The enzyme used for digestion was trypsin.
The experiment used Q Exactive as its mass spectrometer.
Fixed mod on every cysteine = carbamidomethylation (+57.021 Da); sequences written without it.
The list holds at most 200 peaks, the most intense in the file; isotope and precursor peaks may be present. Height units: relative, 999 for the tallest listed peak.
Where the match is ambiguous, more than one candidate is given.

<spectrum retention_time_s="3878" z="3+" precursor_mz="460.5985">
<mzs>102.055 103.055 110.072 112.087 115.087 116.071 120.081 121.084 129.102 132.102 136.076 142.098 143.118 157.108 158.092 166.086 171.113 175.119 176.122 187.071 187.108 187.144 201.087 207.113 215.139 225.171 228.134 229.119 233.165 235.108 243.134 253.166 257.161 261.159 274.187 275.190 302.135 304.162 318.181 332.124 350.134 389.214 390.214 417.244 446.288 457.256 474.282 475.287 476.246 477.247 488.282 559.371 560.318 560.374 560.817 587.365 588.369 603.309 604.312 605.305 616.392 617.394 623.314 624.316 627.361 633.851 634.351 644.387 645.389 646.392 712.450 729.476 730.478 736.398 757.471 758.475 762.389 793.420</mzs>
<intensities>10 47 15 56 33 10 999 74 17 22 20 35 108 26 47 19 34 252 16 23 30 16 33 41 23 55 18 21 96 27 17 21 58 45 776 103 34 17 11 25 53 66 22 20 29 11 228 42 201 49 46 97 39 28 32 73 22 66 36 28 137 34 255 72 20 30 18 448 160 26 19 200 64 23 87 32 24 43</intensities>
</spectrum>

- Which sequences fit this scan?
  RIFGLGLFSDVR 99%

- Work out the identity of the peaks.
  112.087: immonium R-NH3 | 120.081: immonium F | 121.084: immonium F isotope | 143.118: internal-GL-CO | 157.108: y1-H2O | 158.092: y1-NH3 | 171.113: internal-GL | 175.119: y1 | 176.122: y1 isotope | 207.113: internal-FS-CO | 228.134: internal-GLG | 233.165: internal-IF-CO | 235.108: internal-FS | 253.166: b2-NH3 | 257.161: y2-NH3 | 261.159: internal-IF | 274.187: y2 | 275.190: y2 isotope | 302.135: internal-SDV | 318.181: internal-IFG | 332.124: internal-FSD-H2O | 350.134: internal-FSD | 389.214: y3 | 390.214: y3 isotope | 446.288: a4 | 457.256: b4-NH3 | 474.282: b4 | 475.287: b4 isotope | 476.246: y4 | 477.247: y4 isotope | 559.371: a5 | 560.374: a5 isotope | 587.365: b5 | 588.369: b5 isotope | 605.305: y5-H2O | 616.392: a6 | 617.394: a6 isotope | 623.314: y5 | 624.316: y5 isotope | 627.361: b6-NH3 | 644.387: b6 | 645.389: b6 isotope | 646.392: b6 2nd isotope | 729.476: a7 | 730.478: a7 isotope | 736.398: y6 | 757.471: b7 | 758.475: b7 isotope | 793.420: y7